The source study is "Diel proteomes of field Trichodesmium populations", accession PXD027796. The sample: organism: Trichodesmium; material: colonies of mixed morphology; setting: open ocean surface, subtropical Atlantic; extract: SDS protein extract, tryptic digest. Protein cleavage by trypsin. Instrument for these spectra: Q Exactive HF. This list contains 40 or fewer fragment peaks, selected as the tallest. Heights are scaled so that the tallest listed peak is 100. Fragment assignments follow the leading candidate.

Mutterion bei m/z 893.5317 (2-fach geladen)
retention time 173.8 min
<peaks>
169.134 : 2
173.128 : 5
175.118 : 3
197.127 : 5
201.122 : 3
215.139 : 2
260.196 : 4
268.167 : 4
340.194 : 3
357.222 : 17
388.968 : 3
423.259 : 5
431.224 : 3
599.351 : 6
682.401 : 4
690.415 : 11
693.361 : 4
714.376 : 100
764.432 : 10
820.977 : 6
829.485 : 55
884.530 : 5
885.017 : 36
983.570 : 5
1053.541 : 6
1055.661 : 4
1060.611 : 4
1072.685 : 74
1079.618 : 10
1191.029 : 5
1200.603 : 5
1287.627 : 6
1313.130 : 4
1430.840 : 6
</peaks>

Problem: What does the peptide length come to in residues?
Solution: Length: 15 residues.

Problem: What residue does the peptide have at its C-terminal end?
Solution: K, lysine.

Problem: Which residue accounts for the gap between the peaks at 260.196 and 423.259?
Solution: Observed 163.063, residue mass 163.063, matched to tyrosine (Y).

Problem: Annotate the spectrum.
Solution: 260.196 y2 +LK, 423.259 y3 +Y, 690.415 y6 +PVA, 1072.685 y9 +LRI, 201.122 b2 +SL, 357.222 b3 +R, 599.351 b5 +LE, 714.376 b6 +D, 983.570 b8 +LR, 682.401 b12++, 1055.661 y9-NH3, 340.194 b3-NH3, 1079.618 b9-NH3, 173.128 a2, 884.530 p-H2O++, 885.017 p-NH3++, 169.134 internal-PV-CO, 197.127 internal-PV, 268.167 internal-PVA, 431.224 internal-PVAY

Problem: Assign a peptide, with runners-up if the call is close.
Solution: SLRLEDLRIPVAYLK, probability 0.99

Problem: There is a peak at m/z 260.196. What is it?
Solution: m/z 260.196 is labelled y2, which refers to the last 2 residues (LK), charge 1+.

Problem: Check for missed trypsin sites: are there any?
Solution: The number of missed sites is 2: after R3 and R8.

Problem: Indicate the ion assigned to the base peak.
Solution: m/z 714.376 is labelled b6, which refers to the first 6 residues (SLRLED), charge 1+.

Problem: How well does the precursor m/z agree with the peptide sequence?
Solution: From the calculated m/z, 893.5329, an error of -1.3 ppm follows.